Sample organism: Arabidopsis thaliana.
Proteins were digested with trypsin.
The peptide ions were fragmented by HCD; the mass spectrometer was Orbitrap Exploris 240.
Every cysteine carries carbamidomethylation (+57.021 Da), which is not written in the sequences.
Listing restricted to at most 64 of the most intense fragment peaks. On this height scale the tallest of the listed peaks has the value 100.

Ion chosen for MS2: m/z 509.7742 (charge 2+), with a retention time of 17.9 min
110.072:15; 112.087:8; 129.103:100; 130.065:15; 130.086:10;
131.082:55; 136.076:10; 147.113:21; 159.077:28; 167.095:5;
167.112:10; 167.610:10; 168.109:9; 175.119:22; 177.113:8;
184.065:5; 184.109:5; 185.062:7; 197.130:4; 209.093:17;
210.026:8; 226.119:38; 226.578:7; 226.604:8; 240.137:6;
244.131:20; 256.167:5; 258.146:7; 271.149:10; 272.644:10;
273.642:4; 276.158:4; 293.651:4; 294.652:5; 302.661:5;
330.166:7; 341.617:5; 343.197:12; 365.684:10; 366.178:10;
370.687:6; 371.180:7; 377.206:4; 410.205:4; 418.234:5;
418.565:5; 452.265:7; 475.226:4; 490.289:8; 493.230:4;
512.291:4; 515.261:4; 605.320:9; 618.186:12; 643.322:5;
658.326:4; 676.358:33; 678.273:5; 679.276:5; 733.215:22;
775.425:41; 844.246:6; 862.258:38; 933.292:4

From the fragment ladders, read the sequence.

Since the precursor at m/z 509.7742 has charge 2+, its neutral mass is 1017.534 Da.

Take water plus a proton (19.018) as the start and read the y series from the C-terminus:
y1 147.113: +128.095 = K
y2 276.158: +129.045 = E
y3 377.206: +101.048 = T
y4 490.289: +113.083 = L/I
y5 605.320: +115.031 = D
y6 676.358: +71.038 = A
y7 775.425: +99.067 = V
From the last y ion to the whole peptide (MH+): 243.12 = a mass that would fit D + K, or G + W, or R + S

b ladder, starting at 1.007 for a proton, read from the N-terminus:
b2 244.131: +243.124 = a mass that would fit D + K, or R + S
b3 343.197: +99.066 = V

So far the sequence reads [243.124]VADLTEK, with masses in place of the unread parts. Any L could be I.

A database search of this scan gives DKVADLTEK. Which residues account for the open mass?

243.124 = DK (calculated 243.122)
The whole peptide comes to 1017.534 Da, against 1017.534 measured.

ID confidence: confident
Peak annotations: 129.103 (y1-H2O), 130.086 (y1-NH3), 147.113 (y1), 226.119 (b2-H2O), 244.131 (b2), 258.146 (y2-H2O), 276.158 (y2), 294.652 (y5-NH3 2+), 330.166 (y6-NH3 2+), 343.197 (b3), 377.206 (y3), 452.265 (y8 2+), 490.289 (y4), 605.320 (y5), 676.358 (y6), 775.425 (y7)